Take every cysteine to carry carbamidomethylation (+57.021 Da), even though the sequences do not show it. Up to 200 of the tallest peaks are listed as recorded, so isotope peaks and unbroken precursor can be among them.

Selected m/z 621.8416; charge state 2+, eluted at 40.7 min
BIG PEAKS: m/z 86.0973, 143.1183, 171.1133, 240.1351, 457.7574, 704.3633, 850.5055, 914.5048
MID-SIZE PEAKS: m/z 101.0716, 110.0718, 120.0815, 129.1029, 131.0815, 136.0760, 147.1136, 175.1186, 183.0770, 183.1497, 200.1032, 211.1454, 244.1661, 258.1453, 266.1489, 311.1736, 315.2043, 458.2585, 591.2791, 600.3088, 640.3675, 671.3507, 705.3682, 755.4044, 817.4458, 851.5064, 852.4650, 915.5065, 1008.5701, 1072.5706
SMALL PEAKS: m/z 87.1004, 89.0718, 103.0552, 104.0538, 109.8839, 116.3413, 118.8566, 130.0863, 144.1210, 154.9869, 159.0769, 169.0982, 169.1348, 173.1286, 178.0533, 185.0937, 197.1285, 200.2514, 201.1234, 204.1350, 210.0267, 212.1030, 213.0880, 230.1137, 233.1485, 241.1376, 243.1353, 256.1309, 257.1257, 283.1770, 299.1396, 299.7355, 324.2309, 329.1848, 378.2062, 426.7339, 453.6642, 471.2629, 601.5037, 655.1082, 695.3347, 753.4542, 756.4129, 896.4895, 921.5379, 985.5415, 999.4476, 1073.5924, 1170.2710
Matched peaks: 147.1136 y1 +K; 244.1661 y2 +P; 315.2043 y3 +A; 591.2791 y5 +M[Oxidation]E; 704.3633 y6 +L; 817.4458 y7 +I; 914.5048 y8 +P; 457.7574 y8 2+; 985.5415 y9 +A; 1072.5706 y10 +S; 171.1133 b2 +GI; 258.1453 b3 +S; 329.1848 b4 +A; 129.1029 y1-H2O; 130.0863 y1-NH3; 640.3675 y6-CH4SO; 753.4542 y7-CH4SO; 850.5055 y8-CH4SO; 896.4895 y8-H2O; 921.5379 y9-CH4SO; 1008.5701 y10-CH4SO; 240.1351 b3-H2O; 311.1736 b4-H2O; 143.1183 a2; 131.0815 int SA-CO; 159.0769 int SA; 169.0982 int AP; 173.1286 int IS-CO; 183.1497 int PI-CO; 201.1234 int IS; 211.1454 int PI; 256.1309 int SAP; 324.2309 int PIL; 471.2629 int PILM[Oxidation]; 600.3088 int PILM[Oxidation]E; 86.0973 imm L/I; 104.0538 imm M; 87.1004 imm L/I isotope; 144.1210 a2 isotope; 241.1376 b3-H2O isotope; 458.2585 y8 2+ isotope; 705.3682 y6 isotope; 851.5064 y8-CH4SO isotope; 915.5065 y8 isotope
Match: GISAPILM[Oxidation]EAPK
Certainty: 99%
Competing matches: none
Modifications: oxidation on M8 | Formula: C55H95N13O17S | Cleavages seen: 9 of 11 | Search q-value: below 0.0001 | Protein match: Uncharacterized protein (FUG_LOCUS648, A0A2H3G8R5) | Residues: 71-82 | Organism: Gibberella zeae | Precursor neutral mass: 1241.669 Da | Order not shown by the fragments: G1-I2, M8-E9

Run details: Sample origin: Fusarium graminearum. Sample conditions: extract: stress granule-enriched fraction. The protease used was trypsin. The instrument used was Q Exactive.